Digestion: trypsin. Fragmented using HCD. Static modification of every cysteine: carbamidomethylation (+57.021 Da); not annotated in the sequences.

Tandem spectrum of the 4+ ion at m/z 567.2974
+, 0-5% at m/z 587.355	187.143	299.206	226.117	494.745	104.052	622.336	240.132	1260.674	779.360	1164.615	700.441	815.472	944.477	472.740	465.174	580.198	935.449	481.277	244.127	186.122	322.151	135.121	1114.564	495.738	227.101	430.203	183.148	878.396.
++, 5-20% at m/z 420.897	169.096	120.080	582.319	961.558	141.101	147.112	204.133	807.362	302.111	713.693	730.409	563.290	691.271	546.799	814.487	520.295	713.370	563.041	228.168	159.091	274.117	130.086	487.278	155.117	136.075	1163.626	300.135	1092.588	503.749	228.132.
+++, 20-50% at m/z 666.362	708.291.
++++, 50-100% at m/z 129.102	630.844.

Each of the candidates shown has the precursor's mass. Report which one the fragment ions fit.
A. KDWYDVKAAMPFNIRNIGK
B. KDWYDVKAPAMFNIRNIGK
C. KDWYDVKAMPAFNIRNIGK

The answer is B, KDWYDVKAPAMFNIRNIGK. The b and y ions that match come to 21 for A, 25 for B and 21 for C.

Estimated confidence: very high
Assigned peaks: y1 (147.112); y2 (204.133); y5 (587.355); y6 (700.441); y7 (814.487); y8 (961.558); y8++ (481.277); y9 (1092.588); y9++ (546.799); y10 (1163.626); y10++ (582.319); y11 (1260.674); y11++ (630.844); y11+++ (420.897); y12++ (666.362); y13++ (730.409); y13+++ (487.278); y14+++ (520.295); y18+++ (713.370); b2 (244.127); b3 (430.203); b5 (708.291); b6 (807.362); b7 (935.449); b8++ (503.749); y1-H2O (129.102); y1-NH3 (130.086); y2-H2O (186.122); y3-H2O (299.206); y11-NH3++ (622.336); b2-H2O (226.117); b2-NH3 (227.101); b5-NH3 (691.271); b8-H2O++ (494.745); precursor-NH3++++ (563.041); int. AP-CO (141.101); int. AP (169.096); int. NI (228.132); int. VK (228.168); int. APA (240.132); int. DW-CO (274.117); int. PAM (300.135); int. DW (302.111); int. DWY (465.174); int. DWYD (580.198); M immonium (104.052); F immonium (120.080); Y immonium (136.075); W immonium (159.091); precursor-NH3++++ 13C (563.290)